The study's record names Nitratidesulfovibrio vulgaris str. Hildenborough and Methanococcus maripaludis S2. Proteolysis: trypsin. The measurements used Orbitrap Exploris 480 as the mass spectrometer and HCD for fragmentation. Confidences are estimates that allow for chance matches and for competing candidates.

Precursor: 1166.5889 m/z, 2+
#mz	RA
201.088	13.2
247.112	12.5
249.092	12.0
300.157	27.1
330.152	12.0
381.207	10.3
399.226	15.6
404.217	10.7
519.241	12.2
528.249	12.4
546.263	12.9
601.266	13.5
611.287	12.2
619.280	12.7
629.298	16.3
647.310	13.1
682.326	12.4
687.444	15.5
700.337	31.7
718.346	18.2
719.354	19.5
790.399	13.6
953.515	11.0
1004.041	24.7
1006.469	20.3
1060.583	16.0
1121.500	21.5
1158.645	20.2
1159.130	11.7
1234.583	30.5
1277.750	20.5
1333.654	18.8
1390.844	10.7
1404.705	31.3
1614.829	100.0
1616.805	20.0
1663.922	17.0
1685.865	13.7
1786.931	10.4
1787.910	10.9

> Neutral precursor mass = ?
That works out to 2331.163 Da: (m/z − 1.00728) × 2.

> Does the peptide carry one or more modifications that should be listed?
Yes, report oxidation on M5.

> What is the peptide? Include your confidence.
EAVVM[Oxidation]TAPIAVLDSEASLDAADK
Est. probability: 0.99
Other possibilities: none

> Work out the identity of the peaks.
404.217 y4
519.241 y5
719.354 y7
790.399 y8
1006.469 y10
1121.500 y11
1234.583 y12
1333.654 y13
1614.829 y16
1685.865 y17
201.088 b2
300.157 b3
399.226 b4
546.263 b5
647.310 b6
718.346 b7
528.249 b5-H2O
629.298 b6-H2O
700.337 b7-H2O
247.112 int. VM[Oxidation]
249.092 int. M[Oxidation]T

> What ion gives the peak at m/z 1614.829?
m/z 1614.829 corresponds to y16, i.e. the last 16 residues (PIAVLDSEASLDAADK), charge 1+.

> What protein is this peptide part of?
S-layer protein (slp, Q6M088, Methanococcus maripaludis), residues 486 to 508.

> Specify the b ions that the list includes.
b2, b3, b4, b5, b6 and b7.

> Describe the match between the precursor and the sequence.
Calculation gives m/z 1166.5831, hence an error of +5.0 ppm.